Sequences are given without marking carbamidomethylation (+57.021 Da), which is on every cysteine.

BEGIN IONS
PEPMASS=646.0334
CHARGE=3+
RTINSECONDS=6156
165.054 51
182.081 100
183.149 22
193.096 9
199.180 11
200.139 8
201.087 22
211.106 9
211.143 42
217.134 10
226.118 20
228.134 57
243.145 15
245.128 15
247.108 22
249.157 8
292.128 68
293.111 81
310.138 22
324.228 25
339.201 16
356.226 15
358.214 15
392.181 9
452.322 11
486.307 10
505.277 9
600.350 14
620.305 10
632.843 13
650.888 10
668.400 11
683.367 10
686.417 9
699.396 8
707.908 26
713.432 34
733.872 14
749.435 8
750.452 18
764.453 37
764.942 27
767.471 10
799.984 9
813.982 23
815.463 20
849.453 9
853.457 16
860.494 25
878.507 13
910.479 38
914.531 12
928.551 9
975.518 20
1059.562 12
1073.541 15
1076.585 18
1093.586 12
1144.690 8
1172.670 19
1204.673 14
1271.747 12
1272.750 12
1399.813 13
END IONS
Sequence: LNKPFLFDTKPLIVQY
Confidence: near certain, 99%
Modified residues: none
Chemical formula: C95H146N20O23
Precursor error: -4.4 ppm
Share of listed intensity explained: 62%
Bonds covered: 12 of 15
Observed mass: 1935.078 Da
Specificity: one end was not made by the enzyme
Annotation:
* 182.08 = y1
* 183.15 = internal PL-28
* 200.14 = a2
* 211.11 = b2-17
* 211.14 = internal PL
* 217.13 = internal PF-28
* 228.13 = b2
* 243.15 = internal NK
* 245.13 = internal PF
* 292.13 = y2-18
* 293.11 = y2-17
* 310.14 = y2
* 324.23 = internal PLI
* 339.20 = b3-17
* 356.23 = b3
* 358.21 = internal PFL
* 392.18 = y3-17
* 452.32 = internal KPLI
* 486.31 = internal KPFL
* 505.28 = internal PFLF
* 600.35 = b5
* 620.31 = internal PFLFD
* 699.40 = b12-17^2+
* 707.91 = b12^2+
* 713.43 = b6
* 764.45 = b13^2+
* 813.98 = b14^2+
* 860.49 = b7
* 975.52 = b8
* 1059.56 = b9-17
* 1076.59 = b9
* 1204.67 = b10

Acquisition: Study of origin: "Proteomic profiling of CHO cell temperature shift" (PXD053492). Taxonomy: Cricetulus griseus. The study asks how lowering culture temperature changes the proteome of a monoclonal antibody-producing CHO-K1 cell line. Shake-flask cultures were grown at 37 °C, and after 48 h some flasks were shifted to 31 °C while the others stayed at 37 °C. Cells were sampled for label-free LC-MS/MS proteomics. Recorded for this sample: strain: CHO-K1 (monoclonal antibody producing); material: cells; medium: SFM-II; treatment: temperature shift to 31 °C. Digest: trypsin. Fragment spectra were generated by HCD and measured on Orbitrap Eclipse.